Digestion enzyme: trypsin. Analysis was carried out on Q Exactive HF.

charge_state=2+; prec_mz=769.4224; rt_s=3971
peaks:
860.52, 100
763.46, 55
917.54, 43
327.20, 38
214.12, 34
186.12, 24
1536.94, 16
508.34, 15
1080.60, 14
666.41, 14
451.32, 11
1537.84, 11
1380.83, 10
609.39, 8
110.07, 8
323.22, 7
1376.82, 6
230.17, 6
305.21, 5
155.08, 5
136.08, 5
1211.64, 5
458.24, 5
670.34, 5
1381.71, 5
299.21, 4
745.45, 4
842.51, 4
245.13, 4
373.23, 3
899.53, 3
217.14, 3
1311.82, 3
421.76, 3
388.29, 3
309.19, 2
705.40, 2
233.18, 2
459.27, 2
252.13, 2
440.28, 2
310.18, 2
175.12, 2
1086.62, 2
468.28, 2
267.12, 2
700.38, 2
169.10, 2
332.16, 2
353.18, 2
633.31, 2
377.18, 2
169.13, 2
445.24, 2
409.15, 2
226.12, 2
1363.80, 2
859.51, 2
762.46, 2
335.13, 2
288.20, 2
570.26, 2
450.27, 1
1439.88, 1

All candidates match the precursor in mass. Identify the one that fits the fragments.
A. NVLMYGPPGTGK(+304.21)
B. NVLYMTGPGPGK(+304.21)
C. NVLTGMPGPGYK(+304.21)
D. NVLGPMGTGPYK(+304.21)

Best fit: A
Matching b and y ions: 13 for A, 7 for B, 4 for C and 4 for D.

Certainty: 0.99
Ion assignments:
* 860.52 = y6
* 763.46 = y5
* 917.54 = y7
* 327.20 = b3
* 214.12 = b2
* 186.12 = a2
* 508.34 = y2
* 1080.60 = y8
* 666.41 = y4
* 451.32 = y1
* 1537.84 = prec
* 609.39 = y3
* 305.21 = tag ion
* 155.08 = internal-GP
* 136.08 = Imm-Y
* 1211.64 = y9
* 458.24 = b4
* 299.21 = a3
* 745.45 = y5-H2O
* 842.51 = y6-H2O
* 245.13 = internal-LM
* 899.53 = y7-H2O
* 217.14 = internal-LM-CO
* 421.76 = y6-H2O 2+
* 309.19 = b3-H2O
* 459.27 = y7 2+
* 252.13 = internal-GPP
* 310.18 = b3-NH3
* 353.18 = internal-PPGT
* 450.27 = y7-H2O 2+